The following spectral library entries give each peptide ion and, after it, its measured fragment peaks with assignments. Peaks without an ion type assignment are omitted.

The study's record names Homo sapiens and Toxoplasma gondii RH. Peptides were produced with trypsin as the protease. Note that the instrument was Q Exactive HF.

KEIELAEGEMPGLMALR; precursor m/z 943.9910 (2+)
175.120 2 y1
240.135 2 b2-H2O
243.134 1 internal EI
353.216 2 b3-H2O
371.229 3 b3
482.261 3 b4-H2O
500.276 3 b4
585.365 2 a5
613.355 3 b5
740.417 3 y7-NH3
757.442 25 y7
791.387 2 b15-H2O++
888.480 20 y8
999.500 4 b9
1017.515 10 y9
1074.544 70 y10
1185.573 9 y11-H2O
1203.590 63 y11
1274.626 100 y12
1387.710 56 y13
1516.752 46 y14
1629.820 25 y15
Chance of being right: 0.99

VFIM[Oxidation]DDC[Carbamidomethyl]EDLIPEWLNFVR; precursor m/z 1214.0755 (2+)
247.144 1 b2
535.299 2 y4
648.384 2 y5
737.323 1 b6
834.463 7 y6
963.508 1 y7
1008.374 1 b8-H2O
1043.542 4 y8-NH3
1060.560 100 y8
1077.423 1 b9-CH4SO
1141.421 5 b9
1173.644 13 y9
1254.511 1 b10
1286.726 9 y10
1401.752 9 y11
1530.801 6 y12
1690.823 6 y13
1805.860 5 y14
1920.875 7 y15
Chance of being right: 0.99

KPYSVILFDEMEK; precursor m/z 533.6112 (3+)
120.081 33 imm(F)
129.103 19 y1-H2O
136.076 20 imm(Y)
147.113 11 y1
258.146 15 y2-H2O
276.156 12 y2
348.156 8 internal PYS
392.144 10 internal FDE
476.248 29 b4
560.311 9 internal PYSVI
575.320 80 b5
651.265 31 y5
670.387 19 b6-H2O
688.406 86 b6
798.331 100 y6
911.427 23 y7
Chance of being right: 0.99